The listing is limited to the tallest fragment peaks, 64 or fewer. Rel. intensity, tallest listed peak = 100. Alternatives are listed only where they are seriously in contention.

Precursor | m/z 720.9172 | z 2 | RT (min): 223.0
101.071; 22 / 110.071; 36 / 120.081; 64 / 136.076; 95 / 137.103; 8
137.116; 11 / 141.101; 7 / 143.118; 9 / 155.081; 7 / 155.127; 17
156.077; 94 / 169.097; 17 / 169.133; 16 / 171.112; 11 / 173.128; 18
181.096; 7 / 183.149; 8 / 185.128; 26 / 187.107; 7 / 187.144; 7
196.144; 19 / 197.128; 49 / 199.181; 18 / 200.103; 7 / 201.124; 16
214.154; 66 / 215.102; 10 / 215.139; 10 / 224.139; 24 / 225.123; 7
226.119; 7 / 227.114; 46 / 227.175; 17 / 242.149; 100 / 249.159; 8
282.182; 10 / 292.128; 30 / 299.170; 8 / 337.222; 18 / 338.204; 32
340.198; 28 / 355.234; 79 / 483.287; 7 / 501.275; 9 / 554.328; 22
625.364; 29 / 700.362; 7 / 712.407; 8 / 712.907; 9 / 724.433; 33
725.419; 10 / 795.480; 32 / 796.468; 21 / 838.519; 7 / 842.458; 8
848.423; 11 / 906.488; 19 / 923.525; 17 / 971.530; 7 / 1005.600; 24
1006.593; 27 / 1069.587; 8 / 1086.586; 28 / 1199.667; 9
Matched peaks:
101.071,a1
110.071,imm H
136.076,imm Y
143.118,int. AV-CO
156.077,y1
171.112,int. AV
185.128,int. LA
187.144,int. TI-CO
197.128,int. TI-H2O
199.181,int. LL-CO
200.103,int. QA
214.154,a2
215.139,int. TI
224.139,b2-H2O
225.123,b2-NH3
227.114,y2
227.175,int. LL
242.149,b2
292.128,int. YQ
299.170,int. QAV
337.222,b3-H2O
338.204,b3-NH3
340.198,y3
355.234,b3
501.275,b4-NH3
554.328,y5
625.364,y6
700.362,b6-NH3
712.407,prec-NH3²⁺
712.907,prec-NH3²⁺ iso1
724.433,y7
795.480,y8
923.525,y9
1086.586,y10
1199.667,y11
Proposed peptides: {"QLLYQAVATILAH": "high, 99%"}
Mods: none | Chemical formula: C67H109N17O18 | Cleavages seen: 10 of 12 | Protein's organism: Homo sapiens

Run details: The specimen is from Homo sapiens. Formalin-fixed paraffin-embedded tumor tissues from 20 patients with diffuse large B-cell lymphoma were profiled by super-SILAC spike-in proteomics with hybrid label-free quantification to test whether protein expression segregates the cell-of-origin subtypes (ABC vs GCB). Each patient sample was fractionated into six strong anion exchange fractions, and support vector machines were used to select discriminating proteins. Sample details: material: formalin-fixed paraffin-embedded tumor tissue; clinical group: diffuse large B-cell lymphoma; mixed: patient tumor and super-SILAC cell line standard; extract: tryptic peptides, strong anion exchange fractionation. Frag. method: HCD.